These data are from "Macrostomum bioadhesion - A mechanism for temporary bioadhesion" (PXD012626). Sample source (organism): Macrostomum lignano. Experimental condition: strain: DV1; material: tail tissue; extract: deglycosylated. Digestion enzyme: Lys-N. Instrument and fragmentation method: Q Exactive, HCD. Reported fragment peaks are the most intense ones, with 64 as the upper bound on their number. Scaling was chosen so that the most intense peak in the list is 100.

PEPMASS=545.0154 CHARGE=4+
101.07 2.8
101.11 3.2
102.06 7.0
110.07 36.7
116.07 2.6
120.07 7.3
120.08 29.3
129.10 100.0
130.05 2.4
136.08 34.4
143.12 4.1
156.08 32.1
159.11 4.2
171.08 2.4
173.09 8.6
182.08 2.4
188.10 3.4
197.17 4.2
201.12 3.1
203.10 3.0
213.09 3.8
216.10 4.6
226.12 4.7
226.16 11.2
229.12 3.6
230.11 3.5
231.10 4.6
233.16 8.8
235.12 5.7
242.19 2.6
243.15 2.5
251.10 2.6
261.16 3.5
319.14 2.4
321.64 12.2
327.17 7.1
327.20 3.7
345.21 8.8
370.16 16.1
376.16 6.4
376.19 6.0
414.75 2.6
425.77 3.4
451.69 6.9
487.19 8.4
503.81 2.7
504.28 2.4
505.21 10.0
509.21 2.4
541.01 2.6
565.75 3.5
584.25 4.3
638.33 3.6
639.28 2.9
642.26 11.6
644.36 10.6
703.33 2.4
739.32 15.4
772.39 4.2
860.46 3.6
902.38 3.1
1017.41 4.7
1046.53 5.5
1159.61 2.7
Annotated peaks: 156.08 [y(1)], 319.14 [y(2)], 376.16 [y(3)], 505.21 [y(4)], 642.26 [y(5)], 321.64 [y(5)^2], 739.32 [y(6)], 370.16 [y(6)^2], 902.38 [y(7)], 451.69 [y(7)^2], 1017.41 [y(8)], 509.21 [y(8)^2], 565.75 [y(9)^2], 639.28 [y(10)^2], 703.33 [y(11)^2], 243.15 [b(2)], 772.39 [b(7)], 638.33 [b(11)^2], 487.19 [y(4)-H2O], 226.12 [b(2)-NH3], 327.17 [b(3)-NH3], 101.11 [a(1)], 188.10 [internal NT-CO], 201.12 [internal LD-CO], 203.10 [internal TE-CO], 213.09 [internal TE-H2O], 216.10 [internal NT], 229.12 [internal LD], 231.10 [internal TE], 233.16 [internal FL-CO], 235.12 [internal PH], 242.19 [internal LK], 261.16 [internal FL], 376.19 [internal FLD], 504.28 [internal KFLD], 584.25 [internal PHEGY], 102.06 [imm E], 110.07 [imm H], 120.08 [imm F], 136.08 [imm Y]
Call: KNTEEGLKFLDYPHEGYH 0.99
PTMs: none
Molecular formula: C99H141N25O31
Calculated monoisotopic mass: 2176.0225 Da
Precursor mass error: +4.6 ppm
Intensity explained: 62%
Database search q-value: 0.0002
Protein match: Deltameth_res domain-containing protein (BOX15_Mlig015429g10, A0A267DFA6)
Location: 99-116
Protein's organism: Macrostomum lignano
Precursor neutral mass: 2176.032 Da
Order not fixed by the main ion series: K1-N2, T3-L7